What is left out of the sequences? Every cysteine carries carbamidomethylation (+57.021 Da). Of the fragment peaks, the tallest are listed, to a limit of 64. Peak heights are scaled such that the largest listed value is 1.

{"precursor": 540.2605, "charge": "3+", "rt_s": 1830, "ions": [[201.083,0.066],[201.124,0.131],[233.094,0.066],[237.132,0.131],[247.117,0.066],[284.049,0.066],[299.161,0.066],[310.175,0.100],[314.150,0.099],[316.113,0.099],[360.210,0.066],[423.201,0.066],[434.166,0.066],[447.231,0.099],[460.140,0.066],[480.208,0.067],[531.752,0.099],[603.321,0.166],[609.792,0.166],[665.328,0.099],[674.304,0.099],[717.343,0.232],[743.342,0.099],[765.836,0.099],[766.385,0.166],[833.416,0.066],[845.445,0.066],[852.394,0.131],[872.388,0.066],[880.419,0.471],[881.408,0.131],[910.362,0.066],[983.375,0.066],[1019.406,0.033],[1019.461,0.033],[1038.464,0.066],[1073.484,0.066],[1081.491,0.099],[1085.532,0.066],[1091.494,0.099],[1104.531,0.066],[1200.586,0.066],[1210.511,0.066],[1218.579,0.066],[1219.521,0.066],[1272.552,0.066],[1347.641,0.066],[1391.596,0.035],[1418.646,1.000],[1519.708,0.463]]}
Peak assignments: [(201.12, "b2"), (310.18, "y2"), (316.11, "int(AED)"), (447.23, "y3"), (609.79, "y9²⁺"), (674.30, "y10²⁺"), (1085.53, "y8-H2O"), (1200.59, "y9-H2O"), (1218.58, "y9"), (1347.64, "y10"), (1418.65, "y11"), (1519.71, "y12")]
Best hit: VTAEDEEELRHYK [very high]
Modified residues: none
Molecular formula: C69H107N19O26
Monoisotopic mass: 1617.7635 Da
Precursor error: -2.3 ppm
Share of listed intensity explained: 40%
Bond coverage: 6 of 12
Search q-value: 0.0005
Observed mass: 1617.760 Da
Stretches of unproven order: D5-R10, Y12-K13

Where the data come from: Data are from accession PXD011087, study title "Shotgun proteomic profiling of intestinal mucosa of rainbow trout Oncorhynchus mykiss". Material from Oncorhynchus mykiss was analysed. Posterior intestinal mucosa scraped, pooled from 3 fish, lysed in urea/thiourea/CHAPS buffer, FASP digestion with trypsin/Lys-C, iRT peptides spiked; microflow C18 LC on TripleTOF 5600+, information-dependent acquisition (Top-40) for library, SWATH for quantification. The sample: material: posterior intestinal mucosa; treatment: Yersinia ruckeri biotype 2 (A7959-11) bath exposure; time: 3 days post exposure; extract: FASP tryptic digest. Cleavage enzyme: trypsin. MS used: TripleTOF 5600.